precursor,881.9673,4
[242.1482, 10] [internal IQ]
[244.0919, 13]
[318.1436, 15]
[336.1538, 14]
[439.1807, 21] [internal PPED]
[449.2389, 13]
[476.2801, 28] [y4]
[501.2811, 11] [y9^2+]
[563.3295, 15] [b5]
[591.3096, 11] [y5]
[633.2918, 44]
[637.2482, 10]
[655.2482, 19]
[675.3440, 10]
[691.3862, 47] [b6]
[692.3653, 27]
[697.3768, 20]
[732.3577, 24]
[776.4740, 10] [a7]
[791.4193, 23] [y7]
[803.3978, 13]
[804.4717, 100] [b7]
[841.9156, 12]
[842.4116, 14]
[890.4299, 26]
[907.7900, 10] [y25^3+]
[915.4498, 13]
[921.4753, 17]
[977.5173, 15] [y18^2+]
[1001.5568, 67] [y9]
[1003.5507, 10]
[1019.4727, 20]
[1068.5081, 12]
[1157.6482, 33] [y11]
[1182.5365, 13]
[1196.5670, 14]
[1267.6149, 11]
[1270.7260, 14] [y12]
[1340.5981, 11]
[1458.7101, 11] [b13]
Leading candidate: LIQHAQIPPEDSEIITNM(ox)AHLGVPIVTDSTLR
Est. probability: 0.90
Other candidates: none
Mods: oxidation on M18 | Formula: C154H254N42O50S | Theoretical neutral mass: 3523.8345 Da | Intensity explained: 52% | Protein match: Syntaxin-binding protein 1 (Stxbp1, O08599) | Species: Mus musculus | Measured neutral mass: 3523.840 Da

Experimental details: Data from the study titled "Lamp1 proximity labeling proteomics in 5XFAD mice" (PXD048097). Sample species: Mus musculus. Sample conditions: treatment: proximity labeling with Lamp1 bait. The digest was prepared with trypsin. Fragmentation was carried out by HCD, with Q Exactive as the instrument.